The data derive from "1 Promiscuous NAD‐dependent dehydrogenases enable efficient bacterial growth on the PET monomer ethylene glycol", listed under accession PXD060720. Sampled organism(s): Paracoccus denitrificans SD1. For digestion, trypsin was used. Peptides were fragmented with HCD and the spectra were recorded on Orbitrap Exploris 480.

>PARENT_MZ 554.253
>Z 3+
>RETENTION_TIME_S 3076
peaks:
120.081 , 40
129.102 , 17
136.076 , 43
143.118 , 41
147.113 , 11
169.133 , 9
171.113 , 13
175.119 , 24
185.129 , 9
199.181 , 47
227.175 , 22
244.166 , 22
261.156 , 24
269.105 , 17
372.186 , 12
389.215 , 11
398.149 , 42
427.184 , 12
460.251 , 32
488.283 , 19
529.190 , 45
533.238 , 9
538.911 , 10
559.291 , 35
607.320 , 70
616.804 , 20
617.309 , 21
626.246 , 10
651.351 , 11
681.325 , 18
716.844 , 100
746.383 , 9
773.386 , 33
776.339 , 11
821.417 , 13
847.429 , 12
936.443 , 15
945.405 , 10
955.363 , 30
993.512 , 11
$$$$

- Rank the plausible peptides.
  #1 MHEMPVDDVFAQGGK: 99%

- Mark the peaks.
  120.081 Imm-F | 129.102 y1-H2O | 147.113 y1 | 261.156 y3 | 269.105 b2 | 372.186 y4-NH3 | 389.215 y4 | 398.149 b3 | 427.184 int. PVDD | 460.251 y5 | 529.190 b4 | 607.320 y6 | 626.246 b5 | 821.417 y8 | 936.443 y9 | 955.363 b8

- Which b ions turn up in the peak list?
  b2, b3, b4, b5 and b8.

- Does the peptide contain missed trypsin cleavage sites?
  No.